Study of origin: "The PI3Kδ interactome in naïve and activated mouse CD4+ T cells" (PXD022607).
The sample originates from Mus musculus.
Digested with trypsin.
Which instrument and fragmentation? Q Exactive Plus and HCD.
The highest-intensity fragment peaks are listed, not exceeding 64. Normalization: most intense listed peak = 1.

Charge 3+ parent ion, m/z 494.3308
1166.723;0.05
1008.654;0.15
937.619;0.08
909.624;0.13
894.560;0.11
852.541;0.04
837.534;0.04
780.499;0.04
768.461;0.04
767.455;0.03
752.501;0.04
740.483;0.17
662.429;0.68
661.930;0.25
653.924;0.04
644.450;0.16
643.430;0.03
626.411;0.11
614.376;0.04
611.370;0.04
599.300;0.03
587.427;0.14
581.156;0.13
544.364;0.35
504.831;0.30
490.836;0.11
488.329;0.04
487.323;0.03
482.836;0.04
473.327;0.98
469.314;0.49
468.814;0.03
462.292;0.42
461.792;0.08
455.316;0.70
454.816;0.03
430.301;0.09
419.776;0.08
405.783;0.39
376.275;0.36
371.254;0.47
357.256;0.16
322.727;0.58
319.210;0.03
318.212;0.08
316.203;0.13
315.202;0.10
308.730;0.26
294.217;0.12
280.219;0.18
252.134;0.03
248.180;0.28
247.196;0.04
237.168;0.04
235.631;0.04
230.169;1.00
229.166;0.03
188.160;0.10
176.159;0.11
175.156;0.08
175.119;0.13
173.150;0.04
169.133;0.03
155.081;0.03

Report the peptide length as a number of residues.
8 residues.

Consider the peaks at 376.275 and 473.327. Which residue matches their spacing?
The difference is 97.052, which corresponds to proline (P), residue mass 97.053.

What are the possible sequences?
[TMT6plex]-K[TMT6plex]GPPVAPK[TMT6plex]
Confidence: 0.99
Other candidates: none

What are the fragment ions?
230.169 → whole tag
473.327 → y2
455.316 → y2-H2O
322.727 → b2(2+)
469.314 → b5(2+)
371.254 → b3(2+)
376.275 → y1
544.364 → y3
504.831 → b6(2+)
740.483 → y5
644.450 → b2
1008.654 → b6
587.427 → b1
909.624 → a5
294.217 → b1(2+)
626.411 → y4-NH3
894.560 → y7
419.776 → b4(2+)
937.619 → b5
237.168 → y2(2+)
837.534 → y6
488.329 → parent-H2O(3+)
252.134 → int. GPP
155.081 → int. GP
643.430 → y4

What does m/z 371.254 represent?
That's b3(2+) at m/z 371.254, in other words the first 3 residues (KGP), charge 2+.

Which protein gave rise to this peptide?
Pro-interleukin-16 (Il16, O54824), residues 778 to 785.